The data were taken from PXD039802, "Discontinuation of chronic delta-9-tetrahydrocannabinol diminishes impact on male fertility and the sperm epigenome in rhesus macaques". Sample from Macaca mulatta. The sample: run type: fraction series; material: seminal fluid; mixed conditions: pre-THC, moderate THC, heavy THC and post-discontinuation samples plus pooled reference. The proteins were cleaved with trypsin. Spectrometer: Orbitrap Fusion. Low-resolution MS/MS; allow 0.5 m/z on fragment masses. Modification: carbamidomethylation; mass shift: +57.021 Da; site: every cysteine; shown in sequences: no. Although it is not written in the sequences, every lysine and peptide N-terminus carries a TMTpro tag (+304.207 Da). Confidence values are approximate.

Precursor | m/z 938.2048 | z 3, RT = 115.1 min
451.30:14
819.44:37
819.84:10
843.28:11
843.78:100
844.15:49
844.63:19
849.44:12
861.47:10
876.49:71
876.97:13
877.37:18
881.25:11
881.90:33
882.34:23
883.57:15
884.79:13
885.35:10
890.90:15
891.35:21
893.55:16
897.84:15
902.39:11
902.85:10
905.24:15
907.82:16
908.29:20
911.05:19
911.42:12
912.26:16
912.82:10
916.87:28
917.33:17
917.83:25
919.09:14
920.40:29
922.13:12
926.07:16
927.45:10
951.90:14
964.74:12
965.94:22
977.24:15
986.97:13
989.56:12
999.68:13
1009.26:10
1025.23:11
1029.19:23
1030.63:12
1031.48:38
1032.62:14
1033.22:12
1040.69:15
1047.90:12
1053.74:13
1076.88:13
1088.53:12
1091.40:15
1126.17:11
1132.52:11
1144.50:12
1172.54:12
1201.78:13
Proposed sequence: SGGTLVLVGLGSEM[+15.9949]TTIPLLHAAVR
Assignment confidence: fairly confident, 90%
Mods: oxidation on M14
Chemical formula: C118[13C]7H215N31[15N]2O37S
Matched intensity: 19%
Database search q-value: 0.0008
Protein's organism: Macaca mulatta
Order not fixed by the main ion series: S1-V6, L7-V8, G11-T16, P18-R25
What each peak is: 819.44 (b6), 876.49 (y8), 891.35 (y17²⁺), 989.56 (y9), 1031.48 (b8), 1032.62 (b8 iso1), 1088.53 (b9), 1201.78 (b10)